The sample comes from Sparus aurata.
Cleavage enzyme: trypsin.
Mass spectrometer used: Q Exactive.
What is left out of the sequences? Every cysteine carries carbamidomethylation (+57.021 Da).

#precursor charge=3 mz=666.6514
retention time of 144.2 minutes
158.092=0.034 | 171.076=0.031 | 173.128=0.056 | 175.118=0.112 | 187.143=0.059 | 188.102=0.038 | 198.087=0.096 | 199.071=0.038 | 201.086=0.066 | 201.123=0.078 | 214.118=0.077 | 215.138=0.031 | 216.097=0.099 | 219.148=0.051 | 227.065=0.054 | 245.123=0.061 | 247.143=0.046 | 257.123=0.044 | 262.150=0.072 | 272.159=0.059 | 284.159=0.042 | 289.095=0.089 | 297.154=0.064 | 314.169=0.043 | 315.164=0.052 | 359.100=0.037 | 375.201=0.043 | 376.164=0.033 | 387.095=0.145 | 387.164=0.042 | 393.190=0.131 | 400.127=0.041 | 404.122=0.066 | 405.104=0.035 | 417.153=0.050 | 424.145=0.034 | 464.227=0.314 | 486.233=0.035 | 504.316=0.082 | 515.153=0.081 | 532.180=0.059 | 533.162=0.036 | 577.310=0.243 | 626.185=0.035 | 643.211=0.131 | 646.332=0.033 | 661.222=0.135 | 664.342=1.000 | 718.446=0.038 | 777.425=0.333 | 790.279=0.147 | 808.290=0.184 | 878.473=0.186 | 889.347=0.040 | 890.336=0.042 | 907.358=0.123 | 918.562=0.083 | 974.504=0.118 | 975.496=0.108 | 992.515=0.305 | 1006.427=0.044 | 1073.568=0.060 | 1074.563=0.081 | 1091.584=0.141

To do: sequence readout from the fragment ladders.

Precursor m/z = 666.6514, charge = 3+, neutral mass = 1996.932 Da.

y ladder (C-terminus first), start = water + proton (19.018):
y1 175.118: +156.100 = R
y2 262.150: +87.032 = S
y3 393.190: +131.040 = M
y4 464.227: +71.037 = A
y5 577.310: +113.083 = L/I
y6 664.342: +87.032 = S
y7 777.425: +113.083 = L/I
y8 878.473: +101.048 = T
y9 992.515: +114.042 = N
y10 1091.584: +99.069 = V
From the final y ion to the full peptide (MH+): 906.36 = a gap (residues unknown)

b-ion ladder, read starting at the N-terminus, from a single proton (1.007):
b(n) 405.104: +404.097 = a gap (residues unknown)
b(n) 533.162: +128.058 = Q
b(n) 661.222: +128.060 = Q
b(n) 808.290: +147.068 = F
b(n) 907.358: +99.068 = V
b(n) 1006.427: +99.069 = V

Together the steps give [404.097]QQFVVNTLSLAMSR, with each open stretch written as its mass. Each L may be isoleucine.

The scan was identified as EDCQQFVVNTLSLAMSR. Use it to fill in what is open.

EDC[Carbamidomethyl] weighs 404.100, for the gap of 404.097.
Its calculated mass is 1996.935 Da, and the precursor gives 1996.932.

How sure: 0.99
Explained peaks:
mz,ion
158.092,y1-NH3
173.128,int. LS-CO
175.118,y1
187.143,int. TL-CO
188.102,int. NT-CO
198.087,int. NT-H2O
201.123,int. LS
214.118,int. VN
215.138,int. TL
216.097,int. NT
219.148,int. FV-CO
227.065,b2-H2O
245.123,y2-NH3
247.143,int. FV
257.123,int. QQ
262.150,y2
272.159,int. SLA
289.095,int. CQ
297.154,int. VNT-H2O
315.164,int. VNT
375.201,int. QFV
376.164,y3-NH3
387.095,b3-H2O
393.190,y3
404.122,int. DCQ
405.104,b3
417.153,int. CQQ
464.227,y4
515.153,b4-H2O
532.180,int. DCQQ
533.162,b4
577.310,y5
643.211,b5-H2O
646.332,y6-H2O
661.222,b5
664.342,y6
777.425,y7
790.279,b6-H2O
808.290,b6
878.473,y8
889.347,b7-H2O
890.336,b7-NH3
907.358,b7
974.504,y9-H2O
975.496,y9-NH3
992.515,y9
1006.427,b8
1073.568,y10-H2O
1074.563,y10-NH3
1091.584,y10